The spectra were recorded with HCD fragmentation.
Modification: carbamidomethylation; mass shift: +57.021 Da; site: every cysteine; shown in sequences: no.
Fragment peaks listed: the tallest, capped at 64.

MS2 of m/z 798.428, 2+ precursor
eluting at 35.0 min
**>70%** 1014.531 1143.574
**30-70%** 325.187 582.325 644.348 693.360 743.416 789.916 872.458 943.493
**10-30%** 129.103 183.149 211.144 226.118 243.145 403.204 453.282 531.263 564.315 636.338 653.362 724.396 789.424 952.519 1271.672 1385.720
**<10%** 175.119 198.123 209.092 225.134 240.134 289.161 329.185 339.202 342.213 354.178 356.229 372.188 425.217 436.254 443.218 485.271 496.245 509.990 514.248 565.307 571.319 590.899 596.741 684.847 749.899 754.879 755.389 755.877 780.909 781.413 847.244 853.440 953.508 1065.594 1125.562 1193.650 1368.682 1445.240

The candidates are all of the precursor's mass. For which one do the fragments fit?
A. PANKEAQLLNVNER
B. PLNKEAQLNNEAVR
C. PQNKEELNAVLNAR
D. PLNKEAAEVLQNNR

Candidate D. b and y ions with a match: 2 for A, 15 for B, 3 for C and 24 for D.

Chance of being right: 0.99
Fragment ions: 175.12 y(1); 183.15 a(2); 211.14 b(2); 243.15 internal NK; 289.16 y(2); 325.19 b(3); 329.19 internal KEA; 354.18 internal NKE-18; 356.23 internal LNK; 372.19 internal NKE; 403.20 y(3); 436.25 b(4)-17; 453.28 b(4); 485.27 internal LNKE; 531.26 y(4); 564.32 b(5)-18; 582.33 b(5); 636.34 y(11)(2+); 644.35 y(5); 653.36 b(6); 684.85 y(12)-17(2+); 693.36 y(12)(2+); 724.40 b(7); 743.42 y(6); 749.90 y(13)(2+); 789.42 p-18(2+); 789.92 p-17(2+); 853.44 b(8); 872.46 y(7); 943.49 y(8); 1014.53 y(9); 1065.59 b(10); 1125.56 y(10)-18; 1143.57 y(10); 1193.65 b(11); 1271.67 y(11); 1368.68 y(12)-17; 1385.72 y(12)